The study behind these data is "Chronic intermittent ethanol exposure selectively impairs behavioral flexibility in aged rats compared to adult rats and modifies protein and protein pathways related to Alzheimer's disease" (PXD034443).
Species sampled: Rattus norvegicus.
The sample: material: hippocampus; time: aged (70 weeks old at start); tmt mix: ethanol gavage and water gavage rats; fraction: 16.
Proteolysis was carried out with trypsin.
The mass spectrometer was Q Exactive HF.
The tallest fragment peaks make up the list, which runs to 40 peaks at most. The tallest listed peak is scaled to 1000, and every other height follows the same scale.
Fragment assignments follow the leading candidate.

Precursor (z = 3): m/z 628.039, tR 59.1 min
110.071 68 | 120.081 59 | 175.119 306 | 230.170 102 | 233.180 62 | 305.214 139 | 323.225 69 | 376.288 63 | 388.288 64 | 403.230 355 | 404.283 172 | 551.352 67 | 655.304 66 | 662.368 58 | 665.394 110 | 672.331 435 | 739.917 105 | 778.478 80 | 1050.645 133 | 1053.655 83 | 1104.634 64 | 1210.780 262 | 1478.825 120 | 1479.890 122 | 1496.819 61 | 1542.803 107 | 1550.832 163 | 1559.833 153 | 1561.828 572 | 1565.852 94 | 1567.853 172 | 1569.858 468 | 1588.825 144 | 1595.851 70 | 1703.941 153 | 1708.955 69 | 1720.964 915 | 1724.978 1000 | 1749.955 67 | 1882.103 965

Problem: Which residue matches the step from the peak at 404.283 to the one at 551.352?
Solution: Peak-to-peak difference 147.069; matches phenylalanine (F), residue mass 147.068.

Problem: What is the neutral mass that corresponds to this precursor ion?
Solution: Computed: 1881.095 Da. Method: (m/z − 1.00728) × 3.

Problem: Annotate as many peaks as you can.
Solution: y1 at 175.119, y3 at 403.230, y6 at 672.331, y7 at 1104.634, y10 at 1478.825, y10(2+) at 739.917, b1 at 404.283, b2 at 551.352, b3 at 665.394, b4 at 778.478, b5 at 1210.780, b8 at 1479.890, y6-NH3 at 655.304, a1 at 376.288, parent at 1882.103, Imm-F at 120.081, cleaved tag at 305.214

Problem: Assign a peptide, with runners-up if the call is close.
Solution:
  (tmtpro)-VFNLK(tmtpro)PGDVER	99%

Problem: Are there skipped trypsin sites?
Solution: It has none.

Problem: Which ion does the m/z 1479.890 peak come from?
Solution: Ion: b8. m/z: 1479.890. Corresponds to the first 8 residues (VFNLKPGD), charge 1+.

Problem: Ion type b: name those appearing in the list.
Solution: b1, b2, b3, b4, b5 and b8.

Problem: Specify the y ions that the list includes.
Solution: y1, y3, y6, y7 and y10.